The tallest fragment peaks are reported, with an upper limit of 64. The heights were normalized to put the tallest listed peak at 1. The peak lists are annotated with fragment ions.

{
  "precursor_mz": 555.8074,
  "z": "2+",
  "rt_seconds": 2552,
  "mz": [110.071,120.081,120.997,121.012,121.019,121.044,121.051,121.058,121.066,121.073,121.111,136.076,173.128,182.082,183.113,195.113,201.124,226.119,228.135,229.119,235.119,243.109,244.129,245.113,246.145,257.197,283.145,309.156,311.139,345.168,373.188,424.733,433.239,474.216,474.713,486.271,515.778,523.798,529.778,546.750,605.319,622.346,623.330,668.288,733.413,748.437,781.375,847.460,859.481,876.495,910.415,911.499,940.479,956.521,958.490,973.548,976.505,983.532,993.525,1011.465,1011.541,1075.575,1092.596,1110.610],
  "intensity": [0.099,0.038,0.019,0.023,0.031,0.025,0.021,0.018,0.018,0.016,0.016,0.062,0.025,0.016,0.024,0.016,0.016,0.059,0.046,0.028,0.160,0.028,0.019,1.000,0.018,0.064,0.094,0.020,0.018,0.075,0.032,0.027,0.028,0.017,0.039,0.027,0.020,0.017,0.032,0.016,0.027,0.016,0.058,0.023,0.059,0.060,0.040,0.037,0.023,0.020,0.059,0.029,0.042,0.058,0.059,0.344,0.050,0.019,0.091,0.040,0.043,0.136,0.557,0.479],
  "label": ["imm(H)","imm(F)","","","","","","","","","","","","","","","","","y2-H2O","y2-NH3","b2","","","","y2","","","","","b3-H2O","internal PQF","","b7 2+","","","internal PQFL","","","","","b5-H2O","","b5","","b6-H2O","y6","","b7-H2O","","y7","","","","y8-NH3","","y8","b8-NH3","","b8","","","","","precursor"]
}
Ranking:
- HPQFLKNQV: confident, 99%
Chemical formula: C51H79N15O13
Precursor mass error: +1.9 ppm
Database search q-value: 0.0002
From protein: Lathosterol oxidase (SC5D, O75845)
Protein positions: 65-73
Species: Homo sapiens
Precursor neutral mass: 1109.600 Da
Order not shown by the fragments: F4-L5, K6-N7

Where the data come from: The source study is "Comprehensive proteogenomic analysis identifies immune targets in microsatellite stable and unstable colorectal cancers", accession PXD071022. Taxonomy: Homo sapiens. HLA class I immunopeptidomics of primary colorectal tumours was combined with matched RNA-seq. The aim was to find tumour-associated and aberrantly expressed tumour-specific antigens, and to test whether microsatellite-stable tumours are antigen poor compared with microsatellite-unstable ones. Each tumour gave one immunoprecipitation, injected twice. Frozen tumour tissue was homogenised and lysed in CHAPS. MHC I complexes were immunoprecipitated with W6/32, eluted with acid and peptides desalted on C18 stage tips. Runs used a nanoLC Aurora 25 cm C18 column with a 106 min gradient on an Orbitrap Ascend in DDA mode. The sample: material: primary tumor tissue (large intestine); clinical group: mucinous adenocarcinoma; extract: HLA class I peptides (W6/32 immunoprecipitation). Keep in mind that nobody digested this sample with a protease before measuring it. Instrument for these spectra: Orbitrap Ascend.